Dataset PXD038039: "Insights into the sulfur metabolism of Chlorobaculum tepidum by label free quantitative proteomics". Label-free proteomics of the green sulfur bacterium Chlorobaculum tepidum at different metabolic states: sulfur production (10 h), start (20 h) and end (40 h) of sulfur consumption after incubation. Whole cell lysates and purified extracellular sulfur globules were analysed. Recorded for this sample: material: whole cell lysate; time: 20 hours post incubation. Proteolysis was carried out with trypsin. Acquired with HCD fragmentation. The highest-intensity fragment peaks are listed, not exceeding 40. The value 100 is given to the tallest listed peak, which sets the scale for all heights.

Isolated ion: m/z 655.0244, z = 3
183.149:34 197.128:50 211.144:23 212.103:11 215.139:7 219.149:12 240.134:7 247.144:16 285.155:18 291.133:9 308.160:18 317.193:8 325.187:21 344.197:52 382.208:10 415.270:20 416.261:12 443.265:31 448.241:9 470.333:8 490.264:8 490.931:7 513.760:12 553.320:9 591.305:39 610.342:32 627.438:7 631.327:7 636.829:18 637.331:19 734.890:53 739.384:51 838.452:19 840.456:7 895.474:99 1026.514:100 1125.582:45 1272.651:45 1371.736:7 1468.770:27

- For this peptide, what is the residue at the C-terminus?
  Arginine (R).

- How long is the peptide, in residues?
  Peptide length = 19 residues.

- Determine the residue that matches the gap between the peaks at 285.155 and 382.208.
  The spacing of 97.053 matches proline (P), whose residue mass is 97.053.

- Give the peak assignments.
  183.149 int PL-CO, 197.128 int PV, 211.144 int PL, 212.103 int NP, 219.149 int VF-CO, 247.144 int VF, 285.155 b3, 317.193 y3, 325.187 int LNP, 344.197 int PVF, 382.208 b4, 416.261 y4, 443.265 int PVFV, 448.241 y9^2+, 513.760 y10^2+, 553.320 y5, 610.342 y6, 631.327 int PVFVMG, 636.829 y12^2+, 637.331 y12^2+ M+1, 734.890 y14^2+, 739.384 y7, 838.452 y8, 895.474 y9, 1026.514 y10, 1125.582 y11, 1272.651 y12, 1468.770 y14

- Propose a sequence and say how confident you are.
  * GLNPLPVFVMGVEGHVAAR (prob. 99%)

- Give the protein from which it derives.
  magnesium chelatase (CT1955, H2VFJ5), residues 290 to 308.

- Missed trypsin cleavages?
  Missed cleavages: none.

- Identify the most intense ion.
  For m/z 1026.514, the assignment is y10: the last 10 residues (MGVEGHVAAR), charge 1+.